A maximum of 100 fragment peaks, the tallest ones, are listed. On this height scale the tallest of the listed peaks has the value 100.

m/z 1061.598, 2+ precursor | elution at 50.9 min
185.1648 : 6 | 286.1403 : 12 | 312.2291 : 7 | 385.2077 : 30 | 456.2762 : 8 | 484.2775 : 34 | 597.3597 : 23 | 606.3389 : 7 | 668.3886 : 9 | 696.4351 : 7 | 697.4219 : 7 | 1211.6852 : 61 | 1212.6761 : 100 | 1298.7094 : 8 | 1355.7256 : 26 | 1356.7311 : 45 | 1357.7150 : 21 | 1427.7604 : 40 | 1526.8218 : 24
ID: GDLVVIVAGSPPGTVGSTNLIR, probability 90%
Share of listed intensity explained: 45%
Cleavages seen: 8 of 21
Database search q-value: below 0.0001
Neutral mass: 2121.181 Da
Stretches of unproven order: G1-L3, P11-R22
Fragment matches:
b3: 286.1403
internal LVV: 312.2291
b4: 385.2077
b5: 484.2775
b6: 597.3597
y12(2+): 606.3389
b7: 696.4351
y12: 1211.6852
y13: 1298.7094
y14: 1355.7256

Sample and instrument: The sample derives from Amycolatopsis mediterranei S699. Proteins were digested with trypsin. The mass spectrometer used for acquisition was Q Exactive.